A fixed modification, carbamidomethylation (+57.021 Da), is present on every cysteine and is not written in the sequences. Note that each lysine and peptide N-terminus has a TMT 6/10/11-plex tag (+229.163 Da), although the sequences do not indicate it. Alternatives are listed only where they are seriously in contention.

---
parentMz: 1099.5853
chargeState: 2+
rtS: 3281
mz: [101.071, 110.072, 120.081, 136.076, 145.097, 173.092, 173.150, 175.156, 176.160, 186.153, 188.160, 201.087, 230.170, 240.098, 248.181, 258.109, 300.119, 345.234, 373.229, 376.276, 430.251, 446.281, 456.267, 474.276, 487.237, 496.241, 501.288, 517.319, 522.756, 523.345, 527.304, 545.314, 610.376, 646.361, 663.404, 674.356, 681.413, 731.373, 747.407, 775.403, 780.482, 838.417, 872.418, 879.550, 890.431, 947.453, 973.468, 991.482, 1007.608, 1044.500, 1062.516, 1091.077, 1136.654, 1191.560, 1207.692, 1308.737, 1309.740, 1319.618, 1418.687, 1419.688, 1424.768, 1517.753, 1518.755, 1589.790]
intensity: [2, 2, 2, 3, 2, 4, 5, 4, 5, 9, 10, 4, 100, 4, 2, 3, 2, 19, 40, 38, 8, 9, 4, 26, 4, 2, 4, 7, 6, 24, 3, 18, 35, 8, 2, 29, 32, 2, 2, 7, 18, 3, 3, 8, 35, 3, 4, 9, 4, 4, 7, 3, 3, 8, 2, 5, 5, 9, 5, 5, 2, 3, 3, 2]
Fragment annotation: 376.28 is y1 +K | 523.35 is y2 +F | 610.38 is y3 +S | 681.41 is y4 +A | 780.48 is y5 +V | 879.55 is y6 +V | 1007.61 is y7 +Q | 1136.65 is y8 +E | 1207.69 is y9 +A | 1308.74 is y10 +T | 373.23 is b1 +E(+14.02) | 474.28 is b2 +T | 545.31 is b3 +A | 674.36 is b4 +E | 775.40 is b5 +T | 890.43 is b6 +D | 991.48 is b7 +T | 1062.52 is b8 +A | 1191.56 is b9 +E | 1319.62 is b10 +Q | 1418.69 is b11 +V | 1517.75 is b12 +V | 663.40 is y4-H2O | 646.36 is y10-NH3(2+) | 456.27 is b2-H2O | 527.30 is b3-H2O | 872.42 is b6-H2O | 973.47 is b7-H2O | 1044.50 is b8-H2O | 345.23 is a1 | 446.28 is a2 | 517.32 is a3 | 747.41 is a5 | 1091.08 is prec-NH3(2+) | 145.10 is TA-CO internal | 173.09 is TA internal | 201.09 is AE internal | 240.10 is EQ-H2O internal | 258.11 is EQ internal | 101.07 is imm. Q | 120.08 is imm. F | 230.17 is cleaved tag | 1309.74 is y10+i | 1419.69 is b11+i | 1518.76 is b12+i
Ranked matches:
1. E(+14.02)TAETDTAEQVVASFK	strong
Elemental formula: C90[13C]8H158N20[15N]2O34
Precursor mass error: +1.8 ppm
Share of listed intensity explained: 88%
Cleavages seen: 15 of 15
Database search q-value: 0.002
Protein: Alpha-actinin-3 (Actn3, O88990)
Organism: Mus musculus
Neutral mass: 2197.156 Da

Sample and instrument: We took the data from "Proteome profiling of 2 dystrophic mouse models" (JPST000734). The sample originates from Mus musculus. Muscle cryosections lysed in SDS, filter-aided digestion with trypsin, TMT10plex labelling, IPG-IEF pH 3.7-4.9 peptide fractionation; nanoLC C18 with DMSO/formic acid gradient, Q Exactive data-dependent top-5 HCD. Sample details: strain: C57BL/6 background; material: tibialis anterior muscle; health: mixed: healthy and Duchenne muscular dystrophy models; time: 16 weeks of age; multiplexed genotypes: wild type, mdx, mdx52 (3 mice each); fraction: IEF fraction 26. Proteins were proteolysed with trypsin. Instrument used: Q Exactive. Fragmentation used: HCD.